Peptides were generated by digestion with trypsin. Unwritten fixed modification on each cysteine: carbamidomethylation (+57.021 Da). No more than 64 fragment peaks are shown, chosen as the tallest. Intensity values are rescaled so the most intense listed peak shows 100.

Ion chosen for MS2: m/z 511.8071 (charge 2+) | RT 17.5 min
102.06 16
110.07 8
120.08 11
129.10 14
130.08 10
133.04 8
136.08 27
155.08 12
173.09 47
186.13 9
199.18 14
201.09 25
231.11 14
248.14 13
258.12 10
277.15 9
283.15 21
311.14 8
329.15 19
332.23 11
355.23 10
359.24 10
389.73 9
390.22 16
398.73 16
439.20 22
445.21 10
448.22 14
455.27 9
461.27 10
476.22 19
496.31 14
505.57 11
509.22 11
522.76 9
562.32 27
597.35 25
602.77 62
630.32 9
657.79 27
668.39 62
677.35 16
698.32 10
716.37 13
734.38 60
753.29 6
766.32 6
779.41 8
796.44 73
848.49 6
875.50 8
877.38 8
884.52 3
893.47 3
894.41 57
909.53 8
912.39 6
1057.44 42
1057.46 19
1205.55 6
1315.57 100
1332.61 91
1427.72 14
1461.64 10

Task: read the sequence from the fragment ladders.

The 2+ precursor at m/z 511.8071 corresponds to a neutral mass of 1021.600 Da.

The y ions, taken from the C-terminus, build up from water plus a proton (19.018):
y ion 359.24: +340.22 = residues not identified by this step
y ion 496.31: +137.07 = H
y ion 597.35: +101.04 = T
y ion 668.39: +71.04 = A
y ion 796.44: +128.05 = Q
y ion 909.53: +113.09 = L/I
Delta (MH+ - last y): 113.08 = L/I

b ions read from the N-terminal end; the starting point is a proton (1.007):
b ion 355.23: +354.22 = residues not identified by this step
b ion 848.49: +493.26 = residues not identified by this step
Delta (MH+ - H2O - last b): 156.11 = R

Between the cleavages of b 848.49 and y 359.24, by the precursor mass: 184.12 = a gap, perhaps A + L/I

Result: LLQATH(184.12 Da)R, incomplete where a mass is shown. Leu and Ile weigh the same, so both are written L.

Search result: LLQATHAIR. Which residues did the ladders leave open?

184.12 Da is AI, whose residues add up to 184.121.
Its calculated mass is 1021.603 Da, and the precursor gives 1021.600.

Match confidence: firm
Assigned peaks: y7 796.44; y6 668.39; y5 597.35; y7-NH3^2 390.22; y7^2 398.73; y4 496.31; a2 199.18; y3 359.24; b3 355.23; y7-H2O^2 389.73; y8^2 455.27; y8 909.53; Imm-H 110.07; y7-NH3 779.41; b8 848.49